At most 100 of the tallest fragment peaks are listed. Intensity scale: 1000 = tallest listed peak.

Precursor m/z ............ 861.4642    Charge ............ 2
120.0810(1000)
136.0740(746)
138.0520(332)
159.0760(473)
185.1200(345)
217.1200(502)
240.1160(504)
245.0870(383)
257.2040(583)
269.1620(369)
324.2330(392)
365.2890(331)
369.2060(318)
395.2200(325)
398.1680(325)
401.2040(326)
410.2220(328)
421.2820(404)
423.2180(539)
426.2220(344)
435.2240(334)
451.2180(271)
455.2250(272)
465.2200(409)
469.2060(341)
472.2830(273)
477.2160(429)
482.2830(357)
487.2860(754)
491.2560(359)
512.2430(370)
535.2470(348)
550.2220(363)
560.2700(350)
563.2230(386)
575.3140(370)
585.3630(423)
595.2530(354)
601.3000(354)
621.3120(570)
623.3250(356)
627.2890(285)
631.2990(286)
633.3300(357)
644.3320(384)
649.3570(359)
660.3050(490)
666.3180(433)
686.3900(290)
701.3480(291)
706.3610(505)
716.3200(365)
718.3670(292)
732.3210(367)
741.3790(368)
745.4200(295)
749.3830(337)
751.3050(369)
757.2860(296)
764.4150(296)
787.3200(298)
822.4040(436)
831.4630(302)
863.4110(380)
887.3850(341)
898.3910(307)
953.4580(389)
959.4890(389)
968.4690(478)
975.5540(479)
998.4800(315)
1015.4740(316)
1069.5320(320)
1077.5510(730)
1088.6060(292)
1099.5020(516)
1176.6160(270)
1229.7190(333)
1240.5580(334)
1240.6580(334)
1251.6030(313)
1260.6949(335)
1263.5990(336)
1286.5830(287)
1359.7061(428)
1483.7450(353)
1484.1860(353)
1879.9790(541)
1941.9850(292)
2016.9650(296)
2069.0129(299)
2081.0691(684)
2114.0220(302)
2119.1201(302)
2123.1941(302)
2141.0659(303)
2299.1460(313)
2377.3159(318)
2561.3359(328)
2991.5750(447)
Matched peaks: y5 at 621.3120, y7 at 863.4110, y9 at 1077.5510, y10 at 1240.6580, b2 at 159.0760, b4 at 369.2060, b5 at 482.2830, b11 at 1229.7190, y6-H2O at 732.3210, y7-H2O++ at 423.2180, y8-NH3 at 959.4890, immonium Y at 136.0740
Best candidate: ASPLLYTLIEKTMQN
How sure: fairly high, 90%
Molecular formula: C77H128N18O24S
Calculated mass: 1720.9070 Da
Mass error: +4.0 ppm
Matched intensity: 14%
Cleavages seen: 7 of 14
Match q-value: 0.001
Species: Homo sapiens
Residues whose order the peaks leave open: A1-S2, P3-L4, T7-L8, I9-E10, T12-N15

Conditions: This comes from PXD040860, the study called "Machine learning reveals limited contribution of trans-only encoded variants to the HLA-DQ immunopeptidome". Source species: Homo sapiens. Conditions of this sample: run type: fraction series; strain: IHW09013; material: HLA-homozygous B lymphoblastoid cells; medium: RPMI with 15% fetal bovine serum and sodium pyruvate; extract: HLA-DQ-bound peptides (SPVL3 antibody affinity eluate); fraction: RP-HPLC fraction 27. Protease digestion: not performed. Instrument of acquisition: TripleTOF 5600.